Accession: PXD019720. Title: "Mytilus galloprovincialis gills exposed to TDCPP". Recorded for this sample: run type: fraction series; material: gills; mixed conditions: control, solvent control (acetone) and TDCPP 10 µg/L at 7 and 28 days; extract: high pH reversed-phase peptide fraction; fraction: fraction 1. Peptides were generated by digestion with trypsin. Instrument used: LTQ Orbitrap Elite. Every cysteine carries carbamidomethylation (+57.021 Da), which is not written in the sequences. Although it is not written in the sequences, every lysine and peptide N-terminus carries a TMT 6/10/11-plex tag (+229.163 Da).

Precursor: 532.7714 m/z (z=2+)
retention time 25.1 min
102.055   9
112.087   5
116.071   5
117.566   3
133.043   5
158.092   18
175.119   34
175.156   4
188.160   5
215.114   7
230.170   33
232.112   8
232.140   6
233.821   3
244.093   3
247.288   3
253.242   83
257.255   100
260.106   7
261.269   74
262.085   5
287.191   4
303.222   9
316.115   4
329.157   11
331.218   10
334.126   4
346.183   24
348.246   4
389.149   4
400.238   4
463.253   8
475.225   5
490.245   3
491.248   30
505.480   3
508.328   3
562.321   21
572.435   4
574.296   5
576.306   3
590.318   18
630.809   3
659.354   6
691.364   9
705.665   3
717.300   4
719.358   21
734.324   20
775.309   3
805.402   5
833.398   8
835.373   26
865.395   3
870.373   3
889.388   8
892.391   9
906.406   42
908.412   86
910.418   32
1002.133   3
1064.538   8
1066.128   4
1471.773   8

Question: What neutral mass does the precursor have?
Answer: 1063.528 Da, obtained as 2 × (m/z − 1.00728).

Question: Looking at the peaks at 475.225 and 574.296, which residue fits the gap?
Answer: Peak-to-peak difference 99.071; matches valine (V), residue mass 99.068.

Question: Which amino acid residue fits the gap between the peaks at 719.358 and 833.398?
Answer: Difference 114.040, in line with asparagine (N) (residue mass 114.043).

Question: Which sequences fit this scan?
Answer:
  TCVENGR | secure, 99%

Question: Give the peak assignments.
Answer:
imm E: 102.06
imm R-NH3: 112.09
imm C(cam): 133.04
y1-NH3: 158.09
y1: 175.12
y2-NH3: 215.11
whole tag: 230.17
y2: 232.14
a1: 303.22
y3-NH3: 329.16
b1: 331.22
y3: 346.18
int(CVE): 389.15
a2: 463.25
y4: 475.23
b2: 491.25
a3: 562.32
y5: 574.30
b3: 590.32
a4: 691.36
y6-NH3: 717.30
b4: 719.36
y6: 734.32
a5: 805.40
b5: 833.40
precursor: 1064.54

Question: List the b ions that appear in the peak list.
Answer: b1, b2, b3, b4 and b5.

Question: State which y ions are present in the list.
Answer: y1, y2, y3, y4, y5 and y6.

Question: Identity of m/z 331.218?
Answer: m/z 331.218 is due to b1, that is, the first residue (T), charge 1+.

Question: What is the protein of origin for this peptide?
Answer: Uncharacterized protein (MGAL_10B041002, A0A8B6F2W4), residues 7 to 13.